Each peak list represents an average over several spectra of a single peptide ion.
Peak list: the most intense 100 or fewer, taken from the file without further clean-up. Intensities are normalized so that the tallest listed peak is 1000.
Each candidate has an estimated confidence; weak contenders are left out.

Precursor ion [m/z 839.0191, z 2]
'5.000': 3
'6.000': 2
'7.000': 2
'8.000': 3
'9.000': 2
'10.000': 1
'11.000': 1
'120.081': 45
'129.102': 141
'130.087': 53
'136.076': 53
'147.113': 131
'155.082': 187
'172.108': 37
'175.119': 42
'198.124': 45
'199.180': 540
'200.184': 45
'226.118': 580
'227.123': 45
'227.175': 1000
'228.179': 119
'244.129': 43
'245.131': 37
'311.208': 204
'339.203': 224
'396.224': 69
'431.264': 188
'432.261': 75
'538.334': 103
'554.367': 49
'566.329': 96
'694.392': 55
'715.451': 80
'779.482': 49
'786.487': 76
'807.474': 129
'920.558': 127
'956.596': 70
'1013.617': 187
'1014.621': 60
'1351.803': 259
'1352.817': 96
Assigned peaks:
147.113	y1
432.261	y4
715.451	y7
786.487	y8
956.596	y10
1013.617	y11
1351.803	y15
227.175	b2
129.102	y1-H2O
130.087	y1-NH3
244.129	y2-H2O
199.180	a2
155.082	int. PG
226.118	int. PGA
339.203	int. PGAL
200.184	a2 M+1
227.123	int. PGA M+1
228.179	b2 M+1
1014.621	y11 M+1
1352.817	y15 M+1
Putative IDs:
- LLVPGALGGLAGLLVAN[Deamidated]K 90%
Formula: C78H137N19O21 | Monoisotopic mass: 1676.0236 Da | Matched intensity: 75% | Bonds covered: 8 of 17 | Organism: Escherichia coli | Residues whose order the peaks leave open: P4-L7, G9-L10, G12-L14, V15-N17

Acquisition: Source species: Escherichia coli. Fragment ions were generated by HCD.